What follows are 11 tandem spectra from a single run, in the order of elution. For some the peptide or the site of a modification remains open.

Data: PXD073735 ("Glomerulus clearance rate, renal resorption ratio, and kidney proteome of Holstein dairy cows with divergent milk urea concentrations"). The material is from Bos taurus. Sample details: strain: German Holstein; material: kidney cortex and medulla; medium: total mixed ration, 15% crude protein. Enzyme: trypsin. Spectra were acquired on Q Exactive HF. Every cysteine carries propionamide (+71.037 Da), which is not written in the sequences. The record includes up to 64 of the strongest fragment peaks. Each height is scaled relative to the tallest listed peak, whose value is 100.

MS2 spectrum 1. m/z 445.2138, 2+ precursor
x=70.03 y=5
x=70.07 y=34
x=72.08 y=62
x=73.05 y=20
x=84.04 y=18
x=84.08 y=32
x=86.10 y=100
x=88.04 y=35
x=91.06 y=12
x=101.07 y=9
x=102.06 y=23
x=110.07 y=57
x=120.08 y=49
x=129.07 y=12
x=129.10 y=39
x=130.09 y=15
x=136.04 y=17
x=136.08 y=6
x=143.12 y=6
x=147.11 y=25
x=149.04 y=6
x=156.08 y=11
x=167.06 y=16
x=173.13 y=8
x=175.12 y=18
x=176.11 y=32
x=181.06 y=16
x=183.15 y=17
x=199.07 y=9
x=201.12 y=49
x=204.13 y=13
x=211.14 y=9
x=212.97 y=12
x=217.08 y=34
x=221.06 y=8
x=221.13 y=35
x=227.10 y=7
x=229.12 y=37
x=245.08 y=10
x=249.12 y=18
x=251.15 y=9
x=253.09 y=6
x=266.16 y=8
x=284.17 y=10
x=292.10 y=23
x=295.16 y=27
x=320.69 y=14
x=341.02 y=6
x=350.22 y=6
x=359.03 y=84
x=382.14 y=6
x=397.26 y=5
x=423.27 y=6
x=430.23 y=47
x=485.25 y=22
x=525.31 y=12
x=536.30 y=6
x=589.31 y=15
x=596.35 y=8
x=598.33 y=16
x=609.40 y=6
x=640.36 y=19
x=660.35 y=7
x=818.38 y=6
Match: AGM(+31.99)IFYR - leaning, 65%
Measured neutral mass: 888.413 Da
Annotated peaks:
x=70.03 y=5 none
x=70.07 y=34 none
x=72.08 y=62 none
x=73.05 y=20 none
x=84.04 y=18 none
x=84.08 y=32 none
x=86.10 y=100 L/I immonium
x=88.04 y=35 none
x=91.06 y=12 none
x=101.07 y=9 a2+
x=102.06 y=23 none
x=110.07 y=57 none
x=120.08 y=49 F immonium
x=129.07 y=12 b2+
x=129.10 y=39 none
x=130.09 y=15 none
x=136.04 y=17 none
x=136.08 y=6 Y immonium
x=143.12 y=6 none
x=147.11 y=25 none
x=149.04 y=6 none
x=156.08 y=11 none
x=167.06 y=16 none
x=173.13 y=8 none
x=175.12 y=18 y1+
x=176.11 y=32 none
x=181.06 y=16 none
x=183.15 y=17 none
x=199.07 y=9 none
x=201.12 y=49 none
x=204.13 y=13 none
x=211.14 y=9 none
x=212.97 y=12 none
x=217.08 y=34 none
x=221.06 y=8 none
x=221.13 y=35 none
x=227.10 y=7 none
x=229.12 y=37 none
x=245.08 y=10 none
x=249.12 y=18 none
x=251.15 y=9 none
x=253.09 y=6 none
x=266.16 y=8 none
x=284.17 y=10 none
x=292.10 y=23 b3+
x=295.16 y=27 none
x=320.69 y=14 none
x=341.02 y=6 none
x=350.22 y=6 none
x=359.03 y=84 none
x=382.14 y=6 none
x=397.26 y=5 none
x=423.27 y=6 none
x=430.23 y=47 none
x=485.25 y=22 y3+
x=525.31 y=12 none
x=536.30 y=6 none
x=589.31 y=15 none
x=596.35 y=8 none
x=598.33 y=16 y4+
x=609.40 y=6 none
x=640.36 y=19 none
x=660.35 y=7 none
x=818.38 y=6 y6+

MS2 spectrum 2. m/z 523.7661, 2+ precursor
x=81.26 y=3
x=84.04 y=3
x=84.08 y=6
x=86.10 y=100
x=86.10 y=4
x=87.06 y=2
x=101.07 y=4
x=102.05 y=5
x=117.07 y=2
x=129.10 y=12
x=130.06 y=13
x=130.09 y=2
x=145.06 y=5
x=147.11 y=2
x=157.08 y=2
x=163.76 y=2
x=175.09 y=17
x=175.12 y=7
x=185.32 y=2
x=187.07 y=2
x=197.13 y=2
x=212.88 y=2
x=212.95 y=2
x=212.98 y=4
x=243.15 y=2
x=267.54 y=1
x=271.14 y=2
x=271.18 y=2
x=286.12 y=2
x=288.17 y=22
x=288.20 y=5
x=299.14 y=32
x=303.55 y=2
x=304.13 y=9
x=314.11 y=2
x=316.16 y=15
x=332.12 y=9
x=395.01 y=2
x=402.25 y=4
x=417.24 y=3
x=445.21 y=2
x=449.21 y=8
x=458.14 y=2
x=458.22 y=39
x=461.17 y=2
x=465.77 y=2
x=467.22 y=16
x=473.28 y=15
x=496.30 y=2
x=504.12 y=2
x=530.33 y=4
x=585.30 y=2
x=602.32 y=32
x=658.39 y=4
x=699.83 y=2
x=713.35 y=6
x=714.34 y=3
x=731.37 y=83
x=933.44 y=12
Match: IW(+15.99)EEANLR - fairly confident, 90%
Chemical formula: C46H71N13O15; Mass error: -1.5 ppm; Intensity explained: 72%; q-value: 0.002; From protein: L-serine deaminase (SDSL, A5PKH5); Position in protein: 119-126; Protein's organism: Bos taurus; Measured neutral mass: 1045.518 Da
Annotated peaks:
x=81.26 y=3 none
x=84.04 y=3 E-H2O immonium
x=84.08 y=6 none
x=86.10 y=100 L/I immonium
x=86.10 y=4 none
x=87.06 y=2 N immonium
x=101.07 y=4 none
x=102.05 y=5 E immonium
x=117.07 y=2 none
x=129.10 y=12 none
x=130.06 y=13 none
x=130.09 y=2 none
x=145.06 y=5 none
x=147.11 y=2 none
x=157.08 y=2 none
x=163.76 y=2 none
x=175.09 y=17 none
x=175.12 y=7 y1+
x=185.32 y=2 none
x=187.07 y=2 none
x=197.13 y=2 none
x=212.88 y=2 none
x=212.95 y=2 none
x=212.98 y=4 none
x=243.15 y=2 none
x=267.54 y=1 none
x=271.14 y=2 none
x=271.18 y=2 y2-NH3+
x=286.12 y=2 none
x=288.17 y=22 a2+
x=288.20 y=5 y2+
x=299.14 y=32 none
x=303.55 y=2 none
x=304.13 y=9 internal W(+15.99)E-CO
x=314.11 y=2 internal W(+15.99)E-H2O
x=316.16 y=15 b2+
x=332.12 y=9 internal W(+15.99)E
x=395.01 y=2 none
x=402.25 y=4 y3+
x=417.24 y=3 none
x=445.21 y=2 b3+
x=449.21 y=8 none
x=458.14 y=2 none
x=458.22 y=39 y7-H2O++
x=461.17 y=2 internal W(+15.99)EE
x=465.77 y=2 none
x=467.22 y=16 y7++
x=473.28 y=15 y4+
x=496.30 y=2 none
x=504.12 y=2 none
x=530.33 y=4 none
x=585.30 y=2 y5-NH3+
x=602.32 y=32 y5+
x=658.39 y=4 none
x=699.83 y=2 none
x=713.35 y=6 y6-H2O+
x=714.34 y=3 y6-NH3+
x=731.37 y=83 y6+
x=933.44 y=12 y7+

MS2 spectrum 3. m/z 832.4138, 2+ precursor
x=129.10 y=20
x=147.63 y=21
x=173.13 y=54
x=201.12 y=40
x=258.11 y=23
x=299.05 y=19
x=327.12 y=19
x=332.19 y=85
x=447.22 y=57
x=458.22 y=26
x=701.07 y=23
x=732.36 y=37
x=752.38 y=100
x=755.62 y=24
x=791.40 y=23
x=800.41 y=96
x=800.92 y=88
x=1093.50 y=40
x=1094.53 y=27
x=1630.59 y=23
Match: SIEQLEKEM(+15.99)LN(+0.98)GQK - fairly confident, 90%
Chemical formula: C69H118N18O27S; Mass error: -0.2 ppm; Intensity explained: 57%; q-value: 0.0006; From protein: Glycerol-3-phosphate dehydrogenase [NAD(+)], cytoplasmic (GPD1, Q5EA88); Position in protein: 283-296; Protein's organism: Bos taurus; Measured neutral mass: 1662.813 Da
Annotated peaks:
x=129.10 y=20 y1-H2O+
x=147.63 y=21 none
x=173.13 y=54 a2+
x=201.12 y=40 b2+
x=258.11 y=23 internal EQ
x=299.05 y=19 none
x=327.12 y=19 none
x=332.19 y=85 y3+
x=447.22 y=57 y4+
x=458.22 y=26 b4+
x=701.07 y=23 none
x=732.36 y=37 y12++
x=752.38 y=100 none
x=755.62 y=24 none
x=791.40 y=23 none
x=800.41 y=96 precursor-CH4SO++
x=800.92 y=88 none
x=1093.50 y=40 y9+
x=1094.53 y=27 none
x=1630.59 y=23 none

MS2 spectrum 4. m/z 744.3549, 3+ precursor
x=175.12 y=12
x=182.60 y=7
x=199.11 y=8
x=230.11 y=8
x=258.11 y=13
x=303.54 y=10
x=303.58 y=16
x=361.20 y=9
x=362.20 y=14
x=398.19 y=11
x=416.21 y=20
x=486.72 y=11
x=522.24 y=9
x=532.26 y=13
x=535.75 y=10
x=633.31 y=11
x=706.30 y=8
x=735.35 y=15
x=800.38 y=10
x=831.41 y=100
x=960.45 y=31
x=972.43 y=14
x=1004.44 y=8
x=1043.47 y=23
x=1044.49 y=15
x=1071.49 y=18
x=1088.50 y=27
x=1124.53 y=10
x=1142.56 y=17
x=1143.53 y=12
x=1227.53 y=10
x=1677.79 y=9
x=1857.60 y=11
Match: DKAASGGGGVGDAVQEPTTGNWR selected as M+1 - fairly confident, 90%
Chemical formula: C92H144N30O35; Intensity explained: 72%; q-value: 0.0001; From protein: Dynamin-1-like protein (DNM1L, A0AAA9T1K9); Position in protein: 501-523; Protein's organism: Bos taurus; Measured neutral mass: 2230.043 Da (M+1 peak)
Annotated peaks:
x=175.12 y=12 y1+
x=182.60 y=7 none
x=199.11 y=8 internal PT
x=230.11 y=8 internal AAS
x=258.11 y=13 internal QE
x=303.54 y=10 none
x=303.58 y=16 none
x=361.20 y=9 y2+
x=362.20 y=14 none
x=398.19 y=11 none
x=416.21 y=20 y7++
x=486.72 y=11 b12++
x=522.24 y=9 b13++
x=532.26 y=13 y4+
x=535.75 y=10 y9-H2O++
x=633.31 y=11 y5+
x=706.30 y=8 none
x=735.35 y=15 none
x=800.38 y=10 b10+
x=831.41 y=100 y7+
x=960.45 y=31 y8+
x=972.43 y=14 b12+
x=1004.44 y=8 none
x=1043.47 y=23 b13+
x=1044.49 y=15 none
x=1071.49 y=18 y9-NH3+
x=1088.50 y=27 y9+
x=1124.53 y=10 b14-H2O+
x=1142.56 y=17 b14+
x=1143.53 y=12 none
x=1227.53 y=10 none
x=1677.79 y=9 none
x=1857.60 y=11 none

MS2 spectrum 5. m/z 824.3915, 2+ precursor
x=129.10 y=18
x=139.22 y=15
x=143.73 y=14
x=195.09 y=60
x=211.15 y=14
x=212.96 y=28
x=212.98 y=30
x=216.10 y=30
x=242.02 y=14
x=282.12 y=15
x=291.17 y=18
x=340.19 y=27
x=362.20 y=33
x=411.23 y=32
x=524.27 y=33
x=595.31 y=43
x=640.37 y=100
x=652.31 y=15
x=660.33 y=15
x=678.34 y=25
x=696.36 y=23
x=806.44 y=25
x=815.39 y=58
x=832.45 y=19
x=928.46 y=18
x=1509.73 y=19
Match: HGSLQEYLQNDAGSK selected as M+1 - confident, 99%
Chemical formula: C69H107N21O26; Intensity explained: 38%; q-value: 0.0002; From protein: Tyrosine-protein kinase (FRK, E1BPI3); Position in protein: 321-335; Protein's organism: Bos taurus; Measured neutral mass: 1646.768 Da (M+1 peak)
Annotated peaks:
x=129.10 y=18 y1-H2O+
x=139.22 y=15 none
x=143.73 y=14 none
x=195.09 y=60 b2+
x=211.15 y=14 none
x=212.96 y=28 none
x=212.98 y=30 none
x=216.10 y=30 internal AGS
x=242.02 y=14 none
x=282.12 y=15 b3+
x=291.17 y=18 y3+
x=340.19 y=27 none
x=362.20 y=33 y4+
x=411.23 y=32 none
x=524.27 y=33 none
x=595.31 y=43 none
x=640.37 y=100 none
x=652.31 y=15 b6+
x=660.33 y=15 none
x=678.34 y=25 none
x=696.36 y=23 none
x=806.44 y=25 none
x=815.39 y=58 precursor-NH3++
x=832.45 y=19 none
x=928.46 y=18 b8+
x=1509.73 y=19 y14+

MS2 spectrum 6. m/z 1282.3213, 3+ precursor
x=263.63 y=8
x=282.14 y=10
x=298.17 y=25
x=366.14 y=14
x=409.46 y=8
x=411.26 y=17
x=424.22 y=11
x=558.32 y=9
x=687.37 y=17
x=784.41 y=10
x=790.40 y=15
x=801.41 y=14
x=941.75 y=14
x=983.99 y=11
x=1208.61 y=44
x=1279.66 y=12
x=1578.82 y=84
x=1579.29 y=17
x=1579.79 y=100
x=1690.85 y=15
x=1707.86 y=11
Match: SPIIFENPTYSSKDTAITVAQPTTAPVTESATVYNK selected as M+3 - fairly confident, 85%
Chemical formula: C171H269N41O59; Intensity explained: 77%; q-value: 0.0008; From protein: Low-density lipoprotein receptor-related protein 2 (LRP2, F1N6H1); Position in protein: 4512-4547; Protein's organism: Bos taurus; Measured neutral mass: 3843.942 Da (M+3 peak)
Annotated peaks:
x=263.63 y=8 none
x=282.14 y=10 none
x=298.17 y=25 b3+
x=366.14 y=14 none
x=409.46 y=8 none
x=411.26 y=17 b4+
x=424.22 y=11 y3+
x=558.32 y=9 b5+
x=687.37 y=17 b6+
x=784.41 y=10 none
x=790.40 y=15 b14++
x=801.41 y=14 b7+
x=941.75 y=14 none
x=983.99 y=11 none
x=1208.61 y=44 y11+
x=1279.66 y=12 y12+
x=1578.82 y=84 y15+
x=1579.29 y=17 none
x=1579.79 y=100 b14+
x=1690.85 y=15 none
x=1707.86 y=11 y32-NH3++

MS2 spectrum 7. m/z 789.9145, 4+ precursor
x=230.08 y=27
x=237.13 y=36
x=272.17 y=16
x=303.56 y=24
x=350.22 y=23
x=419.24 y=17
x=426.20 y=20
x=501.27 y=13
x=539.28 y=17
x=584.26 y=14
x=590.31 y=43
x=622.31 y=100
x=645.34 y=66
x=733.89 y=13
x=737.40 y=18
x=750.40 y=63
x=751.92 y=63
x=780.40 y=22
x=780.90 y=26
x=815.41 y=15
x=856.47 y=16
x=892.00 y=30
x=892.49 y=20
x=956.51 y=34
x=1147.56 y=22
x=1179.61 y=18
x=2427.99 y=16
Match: VHLESLGLSRPSPQPLAEPPM(+15.99)SGLPEFPR selected as M+2 - fairly confident, 90%
Chemical formula: C141H224N38O42S; Intensity explained: 51%; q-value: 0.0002; From protein: Tensin-1 (TNS1, Q9GLM4); Position in protein: 798-826; Protein's organism: Bos taurus; Measured neutral mass: 3155.629 Da (M+2 peak)
Annotated peaks:
x=230.08 y=27 none
x=237.13 y=36 b2+
x=272.17 y=16 y2+
x=303.56 y=24 none
x=350.22 y=23 b3+
x=419.24 y=17 y3+
x=426.20 y=20 none
x=501.27 y=13 none
x=539.28 y=17 none
x=584.26 y=14 none
x=590.31 y=43 y11-CH4SO++
x=622.31 y=100 y11++
x=645.34 y=66 y5+
x=733.89 y=13 none
x=737.40 y=18 none
x=750.40 y=63 none
x=751.92 y=63 none
x=780.40 y=22 none
x=780.90 y=26 none
x=815.41 y=15 none
x=856.47 y=16 b16++
x=892.00 y=30 b17++
x=892.49 y=20 none
x=956.51 y=34 b18++
x=1147.56 y=22 none
x=1179.61 y=18 y11-CH4SO+
x=2427.99 y=16 none

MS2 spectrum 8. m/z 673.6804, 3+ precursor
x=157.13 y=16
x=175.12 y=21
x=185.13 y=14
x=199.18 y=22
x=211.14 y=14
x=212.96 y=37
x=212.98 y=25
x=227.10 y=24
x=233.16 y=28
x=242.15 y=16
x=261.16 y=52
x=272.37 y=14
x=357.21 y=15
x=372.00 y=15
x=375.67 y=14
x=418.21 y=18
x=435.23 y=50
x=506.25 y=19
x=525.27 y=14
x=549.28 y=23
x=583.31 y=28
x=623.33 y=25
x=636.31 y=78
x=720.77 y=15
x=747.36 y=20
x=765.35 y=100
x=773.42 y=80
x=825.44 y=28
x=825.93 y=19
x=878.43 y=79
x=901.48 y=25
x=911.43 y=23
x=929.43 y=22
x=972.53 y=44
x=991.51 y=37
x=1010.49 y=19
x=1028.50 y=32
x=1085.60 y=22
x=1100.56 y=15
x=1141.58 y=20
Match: KDPELW(+15.99)GSVLLESNPYR - leaning, 70%
Measured neutral mass: 2018.019 Da
Annotated peaks:
x=157.13 y=16 none
x=175.12 y=21 y1+
x=185.13 y=14 none
x=199.18 y=22 none
x=211.14 y=14 none
x=212.96 y=37 none
x=212.98 y=25 none
x=227.10 y=24 b2-NH3+
x=233.16 y=28 none
x=242.15 y=16 none
x=261.16 y=52 none
x=272.37 y=14 none
x=357.21 y=15 internal GSVL
x=372.00 y=15 none
x=375.67 y=14 none
x=418.21 y=18 y3-NH3+
x=435.23 y=50 y3+
x=506.25 y=19 b9-NH3++
x=525.27 y=14 none
x=549.28 y=23 y4+
x=583.31 y=28 b5+
x=623.33 y=25 none
x=636.31 y=78 y5+
x=720.77 y=15 none
x=747.36 y=20 none
x=765.35 y=100 y6+
x=773.42 y=80 none
x=825.44 y=28 none
x=825.93 y=19 none
x=878.43 y=79 y7+
x=901.48 y=25 none
x=911.43 y=23 b8-H2O+
x=929.43 y=22 b8+
x=972.53 y=44 none
x=991.51 y=37 y8+
x=1010.49 y=19 b9-H2O+
x=1028.50 y=32 b9+
x=1085.60 y=22 none
x=1100.56 y=15 none
x=1141.58 y=20 b10+

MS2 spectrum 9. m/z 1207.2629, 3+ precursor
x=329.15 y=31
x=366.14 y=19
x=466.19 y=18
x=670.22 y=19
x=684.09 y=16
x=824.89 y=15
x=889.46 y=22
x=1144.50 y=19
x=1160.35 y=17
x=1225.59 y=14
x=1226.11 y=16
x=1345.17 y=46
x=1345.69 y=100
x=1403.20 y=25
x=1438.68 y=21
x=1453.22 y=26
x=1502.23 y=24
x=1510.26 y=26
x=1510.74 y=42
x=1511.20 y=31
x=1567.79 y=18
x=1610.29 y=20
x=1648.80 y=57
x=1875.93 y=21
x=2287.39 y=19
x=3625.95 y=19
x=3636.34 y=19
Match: VNDASINTDPAATASTVDVKPLPSTAETDFDNLTK selected as M+1 - tentative, 55%
Measured neutral mass: 3618.767 Da (M+1 peak)
Annotated peaks:
x=329.15 y=31 b3+
x=366.14 y=19 none
x=466.19 y=18 none
x=670.22 y=19 none
x=684.09 y=16 none
x=824.89 y=15 y15++
x=889.46 y=22 none
x=1144.50 y=19 none
x=1160.35 y=17 none
x=1225.59 y=14 none
x=1226.11 y=16 none
x=1345.17 y=46 y26++
x=1345.69 y=100 y26++ iso1
x=1403.20 y=25 none
x=1438.68 y=21 y13+
x=1453.22 y=26 y28++
x=1502.23 y=24 none
x=1510.26 y=26 y29++
x=1510.74 y=42 none
x=1511.20 y=31 none
x=1567.79 y=18 none
x=1610.29 y=20 y31++
x=1648.80 y=57 y15+
x=1875.93 y=21 none
x=2287.39 y=19 none
x=3625.95 y=19 none
x=3636.34 y=19 none

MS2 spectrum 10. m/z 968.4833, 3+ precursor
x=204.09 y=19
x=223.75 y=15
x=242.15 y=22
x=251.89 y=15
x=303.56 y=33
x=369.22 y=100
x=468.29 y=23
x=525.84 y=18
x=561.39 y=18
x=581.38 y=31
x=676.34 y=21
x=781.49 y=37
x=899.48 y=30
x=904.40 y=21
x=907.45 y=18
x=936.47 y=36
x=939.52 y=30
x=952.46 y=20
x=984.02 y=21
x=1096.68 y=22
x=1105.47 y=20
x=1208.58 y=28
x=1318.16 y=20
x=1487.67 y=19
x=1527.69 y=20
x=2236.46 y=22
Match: YFCQLYTDPPQESYTTITVLVPPR selected as M+1 - fairly confident, 90%
Chemical formula: C134H200N30O40S; Intensity explained: 39%; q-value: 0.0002; From protein: Cell adhesion molecule 1 (CADM1, A0AAA9SW30); Position in protein: 125-148; Protein's organism: Bos taurus; Measured neutral mass: 2902.428 Da (M+1 peak)
Annotated peaks:
x=204.09 y=19 none
x=223.75 y=15 none
x=242.15 y=22 none
x=251.89 y=15 none
x=303.56 y=33 none
x=369.22 y=100 y3+
x=468.29 y=23 y4+
x=525.84 y=18 none
x=561.39 y=18 none
x=581.38 y=31 y5+
x=676.34 y=21 none
x=781.49 y=37 y7+
x=899.48 y=30 y16++
x=904.40 y=21 none
x=907.45 y=18 none
x=936.47 y=36 none
x=939.52 y=30 none
x=952.46 y=20 none
x=984.02 y=21 none
x=1096.68 y=22 y10+
x=1105.47 y=20 b8+
x=1208.58 y=28 none
x=1318.16 y=20 none
x=1487.67 y=19 none
x=1527.69 y=20 none
x=2236.46 y=22 none

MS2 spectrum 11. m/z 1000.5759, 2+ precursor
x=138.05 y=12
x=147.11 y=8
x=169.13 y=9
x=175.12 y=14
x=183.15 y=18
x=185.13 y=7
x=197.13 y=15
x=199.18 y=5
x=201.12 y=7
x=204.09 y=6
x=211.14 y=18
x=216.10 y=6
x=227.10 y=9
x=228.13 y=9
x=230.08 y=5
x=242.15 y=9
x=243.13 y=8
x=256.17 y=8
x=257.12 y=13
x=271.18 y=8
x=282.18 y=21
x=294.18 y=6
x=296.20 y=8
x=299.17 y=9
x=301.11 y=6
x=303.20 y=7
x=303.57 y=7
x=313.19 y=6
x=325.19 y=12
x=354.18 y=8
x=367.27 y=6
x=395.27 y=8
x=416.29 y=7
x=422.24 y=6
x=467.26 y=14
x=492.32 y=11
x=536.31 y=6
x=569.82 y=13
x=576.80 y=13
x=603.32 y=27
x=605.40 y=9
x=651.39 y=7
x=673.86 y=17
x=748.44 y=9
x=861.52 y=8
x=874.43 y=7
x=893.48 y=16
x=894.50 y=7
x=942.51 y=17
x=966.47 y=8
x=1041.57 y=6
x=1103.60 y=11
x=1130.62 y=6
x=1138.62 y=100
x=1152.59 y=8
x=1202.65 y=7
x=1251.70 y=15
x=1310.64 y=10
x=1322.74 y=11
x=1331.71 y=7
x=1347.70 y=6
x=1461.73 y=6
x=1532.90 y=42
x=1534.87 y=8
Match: AGQPLPLALPPELVPPSFR selected as M+1 - confident, 99%
Chemical formula: C95H151N23O24; Intensity explained: 45%; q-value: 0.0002; From protein: Intersectin 2 (ITSN2, A0A3Q1M100); Position in protein: 315-333; Protein's organism: Bos taurus; Measured neutral mass: 1999.137 Da (M+1 peak)
Annotated peaks:
x=138.05 y=12 none
x=147.11 y=8 none
x=169.13 y=9 none
x=175.12 y=14 y1+
x=183.15 y=18 none
x=185.13 y=7 none
x=197.13 y=15 none
x=199.18 y=5 none
x=201.12 y=7 none
x=204.09 y=6 none
x=211.14 y=18 none
x=216.10 y=6 none
x=227.10 y=9 none
x=228.13 y=9 none
x=230.08 y=5 none
x=242.15 y=9 none
x=243.13 y=8 none
x=256.17 y=8 none
x=257.12 y=13 b3+
x=271.18 y=8 none
x=282.18 y=21 internal PLA
x=294.18 y=6 internal VPP
x=296.20 y=8 none
x=299.17 y=9 none
x=301.11 y=6 none
x=303.20 y=7 none
x=303.57 y=7 none
x=313.19 y=6 none
x=325.19 y=12 none
x=354.18 y=8 b4+
x=367.27 y=6 none
x=395.27 y=8 internal LPLA
x=416.29 y=7 none
x=422.24 y=6 none
x=467.26 y=14 b5+
x=492.32 y=11 internal PLPLA
x=536.31 y=6 none
x=569.82 y=13 y10++
x=576.80 y=13 none
x=603.32 y=27 y5+
x=605.40 y=9 internal PLPLAL
x=651.39 y=7 none
x=673.86 y=17 none
x=748.44 y=9 b8+
x=861.52 y=8 b9+
x=874.43 y=7 none
x=893.48 y=16 none
x=894.50 y=7 none
x=942.51 y=17 none
x=966.47 y=8 none
x=1041.57 y=6 y9+
x=1103.60 y=11 none
x=1130.62 y=6 none
x=1138.62 y=100 y10+
x=1152.59 y=8 none
x=1202.65 y=7 none
x=1251.70 y=15 y11+
x=1310.64 y=10 none
x=1322.74 y=11 y12+
x=1331.71 y=7 none
x=1347.70 y=6 none
x=1461.73 y=6 none
x=1532.90 y=42 y14+
x=1534.87 y=8 none